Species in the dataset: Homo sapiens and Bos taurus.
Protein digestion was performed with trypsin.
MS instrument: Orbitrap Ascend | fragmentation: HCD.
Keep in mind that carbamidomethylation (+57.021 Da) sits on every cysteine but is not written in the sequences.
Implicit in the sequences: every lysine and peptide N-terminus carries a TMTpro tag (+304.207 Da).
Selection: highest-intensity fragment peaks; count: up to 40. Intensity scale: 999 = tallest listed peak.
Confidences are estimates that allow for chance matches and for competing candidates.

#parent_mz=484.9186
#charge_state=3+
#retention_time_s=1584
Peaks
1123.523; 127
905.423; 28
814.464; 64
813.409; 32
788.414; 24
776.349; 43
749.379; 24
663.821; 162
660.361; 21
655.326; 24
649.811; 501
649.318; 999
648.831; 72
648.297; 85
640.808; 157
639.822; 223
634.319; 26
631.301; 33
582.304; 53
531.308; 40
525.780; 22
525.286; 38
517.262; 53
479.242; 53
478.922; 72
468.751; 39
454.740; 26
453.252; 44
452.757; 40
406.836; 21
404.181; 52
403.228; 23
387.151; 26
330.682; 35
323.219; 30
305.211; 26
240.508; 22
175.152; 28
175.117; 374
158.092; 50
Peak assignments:
158.09	y1-NH3
175.12	y1
305.21	cleaved tag
330.68	b3-NH3 2+
403.23	b4 2+
404.18	y3
468.75	b5 2+
478.92	p-H2O 3+
479.24	p-NH3 3+
517.26	y4
525.29	b6 2+
531.31	b2-NH3
582.30	b7 2+
631.30	b8-NH3 2+
639.82	b8 2+
648.30	y5
660.36	b3-NH3
788.41	b4-NH3
905.42	y7
Proposed peptide: SREQMINDR, almost certain
Molecular formula: C52[13C]7H102N18[15N]2O20S
Calculated mass: 1451.7476 Da
Matched intensity: 35%
Bond coverage: 6 of 8
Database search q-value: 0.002
Observed mass: 1451.734 Da